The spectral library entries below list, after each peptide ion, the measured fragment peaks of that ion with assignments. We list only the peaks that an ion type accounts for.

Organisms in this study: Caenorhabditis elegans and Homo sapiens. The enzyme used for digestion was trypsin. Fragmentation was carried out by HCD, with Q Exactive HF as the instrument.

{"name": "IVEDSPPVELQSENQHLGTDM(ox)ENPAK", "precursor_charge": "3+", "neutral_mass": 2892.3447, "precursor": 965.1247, "mass_to_charge": [201.12,213.16,294.18,314.10,315.20,326.17,332.11,342.20,372.15,423.22,429.24,431.18,457.23,461.20,544.26,705.32,898.91,914.42,978.41,1028.95,1073.50,1091.51,1095.02,1127.03,1166.55,1167.03,1175.56,1219.06,1224.55,1228.55,1341.09,1470.64,1622.73,1686.72], "height": [174,923,178,365,673,198,239,166,125,255,253,156,119,119,122,247,138,246,435,176,294,342,252,424,155,203,1000,163,138,196,115,173,143,173], "label": ["y2-NH3","b2","internal-PPV","internal-EDS-H2O","y3","internal-PVE","internal-EDS","b3","internal-ENQ","internal-PPVE","y4","internal-VEDS","b4","y8++","b5","y6","y16-H2O++","y9-CH4SO","y9","y18++","y10-H2O","y10","b20++","y20++","y21-H2O++","y21-NH3++","y21++","y22++","b22-NH3++","y11","y24++","y13","y15-CH4SO","y15"]}
Confidence: 0.95

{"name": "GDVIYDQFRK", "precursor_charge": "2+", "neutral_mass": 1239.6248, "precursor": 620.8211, "mass_to_charge": [86.10,101.07,112.09,120.08,129.10,130.09,136.08,145.06,147.11,173.06,185.17,187.11,213.16,215.10,216.10,244.09,244.13,249.16,254.11,272.12,277.15,286.19,303.21,357.21,385.21,407.15,428.72,485.26,534.80,561.31,578.34,676.34,693.37,838.42,839.41,856.43,952.49,969.52], "height": [858,65,29,117,162,105,262,48,152,136,202,52,75,24,43,36,184,105,23,839,40,30,63,64,70,31,141,126,40,38,394,46,372,40,63,1000,26,328], "label": ["imm(L/I)","imm(Q)","imm(R-NH3)","imm(F)","y1-H2O","y1-NH3","imm(Y)","a2","y1","b2","internal-VI-CO","internal-DV-CO","internal-VI","internal-DV","internal-DQ-CO","internal-DQ","a3","internal-IY-CO","b3-H2O","b3","internal-IY","y2-NH3","y2","a4","b4","internal-YDQ","y6++","y7++","y8++","y4-NH3","y4","y5-NH3","y5","y6-H2O","y6-NH3","y6","y7-NH3","y7"]}
Confidence: 0.99

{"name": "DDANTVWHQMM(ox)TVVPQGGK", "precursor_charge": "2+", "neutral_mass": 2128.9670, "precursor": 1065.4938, "mass_to_charge": [147.11,187.07,197.13,198.12,204.13,216.10,226.12,231.06,261.16,269.12,283.14,287.13,302.10,324.15,340.16,371.20,372.19,389.21,416.14,469.24,486.27,499.18,500.17,517.19,585.34,598.25,599.23,785.46,802.33,911.40,939.40,1033.49,1063.54,1067.46,1198.50,1199.50,1264.64,1328.64,1345.54,1429.57,1446.57,1514.70,1527.63,1545.64,1580.72,1644.70], "height": [76,19,34,32,34,22,123,30,272,19,73,20,23,24,59,36,59,46,39,42,1000,80,23,68,120,65,26,20,23,20,73,36,24,75,20,29,27,40,28,29,35,27,31,56,68,90], "label": ["y1","internal-DA","internal-VP","internal-PQ-CO","y2","internal-NT","internal-PQ","b2","y3","internal-ANT-H2O","internal-PQG","internal-ANT","b3","internal-WH","internal-PQGG","y4-H2O","y4-NH3","y4","b4","y5-NH3","y5","b5-H2O","b5-NH3","b5","y6","b6-H2O","b6-NH3","y8","b7","a8","b8","prec-CH4SO++","y10","b9","b10","b10 isotope","y12-CH4SO","y12","b11","b12-NH3","b12","y13","b13-H2O","b13","b14-CH4SO","b14"]}
Confidence: 0.85
Lower-ranked matches: DDANTVWHQM(ox)MTVVPQGGK (confidence 0.10)

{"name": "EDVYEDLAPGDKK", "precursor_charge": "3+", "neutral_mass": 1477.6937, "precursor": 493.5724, "mass_to_charge": [102.06,129.10,130.09,136.08,147.11,155.08,187.11,201.12,217.08,226.12,227.07,229.12,235.14,244.13,245.08,257.20,263.14,263.65,264.15,265.12,270.11,272.66,275.21,293.11,308.18,326.13,340.15,341.15,344.14,358.16,390.13,390.23,398.20,408.14,422.24,429.20,447.26,477.75,489.20,507.21,526.30,544.31,568.28,615.35,728.42,751.28,843.46,954.48,972.51], "height": [119,362,106,1000,209,33,77,108,52,51,144,90,128,76,247,58,26,52,25,185,248,283,320,199,32,68,63,37,114,86,24,39,258,349,30,33,115,29,60,64,65,850,49,222,59,51,141,31,51], "label": ["a1","y1-H2O","y1-NH3","imm(Y)","y1","internal-PG","y3-NH3++","internal-DL-CO","a2","internal-APG","b2-H2O","internal-DL","internal-VY-CO","internal-DK","b2","y2-H2O","internal-VY","y5-H2O++","y5-NH3++","internal-YE-CO","internal-PGD","y5++","y2","internal-YE","y6++","b3-H2O","internal-EDL-H2O","internal-APGD","b3","internal-EDL","internal-YED-H2O","y3","internal-PGDK","internal-YED","y8++","internal-EDLA","y4","y9-H2O++","b4-H2O","b4","y5-H2O","y5","y10++","y6","y7","b6","y8","y9-H2O","y9"]}
Confidence: 0.99

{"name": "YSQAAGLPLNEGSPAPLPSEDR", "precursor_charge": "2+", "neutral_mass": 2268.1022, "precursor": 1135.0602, "mass_to_charge": [169.10,175.12,183.15,200.10,211.14,216.10,228.14,242.15,256.13,268.17,287.14,290.15,298.18,313.19,325.19,358.17,361.15,379.16,450.20,454.23,511.25,560.25,578.26,603.27,663.35,673.33,691.34,716.36,789.90,813.41,981.50,1068.53,1125.56,1254.60,1368.64,1560.76,1578.77,1691.86,1748.89], "height": [36,156,43,34,43,29,54,26,37,24,44,24,37,25,33,24,61,51,50,42,33,30,60,278,35,43,72,25,46,177,245,66,153,66,72,52,1000,41,147], "label": ["internal-PA","y1","internal-LP-CO","internal-QA","internal-LP","internal-SQ","internal-LN","internal-AGL","internal-SPA","internal-GLP","internal-SQA","y2","internal-LPS","internal-AAGL","internal-PLN","internal-SQAA","b3-H2O","b3","b4","internal-PLNE","internal-PLNEG","b6-H2O","b6","y5","a7","b7-H2O","b7","y6","y15++","y7","y9","y10","y11","y12","y13","y15-H2O","y15","y16","y17"]}
Confidence: 0.99